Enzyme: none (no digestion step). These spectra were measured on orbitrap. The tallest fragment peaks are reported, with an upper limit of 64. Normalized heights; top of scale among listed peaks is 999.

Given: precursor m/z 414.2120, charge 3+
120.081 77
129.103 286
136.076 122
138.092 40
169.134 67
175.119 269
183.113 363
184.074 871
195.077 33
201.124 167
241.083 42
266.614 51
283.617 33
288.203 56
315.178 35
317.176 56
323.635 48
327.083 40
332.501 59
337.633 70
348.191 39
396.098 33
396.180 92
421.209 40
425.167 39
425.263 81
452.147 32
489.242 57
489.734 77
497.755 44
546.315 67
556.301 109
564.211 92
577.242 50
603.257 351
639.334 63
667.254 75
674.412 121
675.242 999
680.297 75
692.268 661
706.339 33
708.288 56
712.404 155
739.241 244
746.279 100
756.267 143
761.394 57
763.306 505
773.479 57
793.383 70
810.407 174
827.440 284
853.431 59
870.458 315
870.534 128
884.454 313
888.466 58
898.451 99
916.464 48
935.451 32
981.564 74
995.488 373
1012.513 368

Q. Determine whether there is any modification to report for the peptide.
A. No, nothing to report.

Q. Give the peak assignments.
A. 175.12 y1 +R, 288.20 y2 +L, 425.26 y3 +H, 556.30 y4 +M, 712.40 y5 +R, 827.44 y6 +D, 884.45 y7 +G, 1012.51 y8 +Q, 348.19 y5-NH3^2, 810.41 y6-NH3, 995.49 y8-NH3, 497.76 y8-H2O^2, 201.12 a2

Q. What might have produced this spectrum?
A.
1. EVQGDRMHLR (prob. 0.99)

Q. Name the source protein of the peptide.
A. Arf-GAP with Rho-GAP domain, ANK repeat and PH domain-containing protein 2 (ARAP2, Q8WZ64), residues 1052 to 1061.

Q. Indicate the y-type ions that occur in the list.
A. y1, y2, y3, y4, y5, y6, y7 and y8.

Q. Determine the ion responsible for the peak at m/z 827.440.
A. You are looking at y6 at m/z 827.440, which corresponds to the last 6 residues (DRMHLR), charge 1+.

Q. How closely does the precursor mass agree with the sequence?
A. Calc. m/z 414.2120, error -0.1 ppm.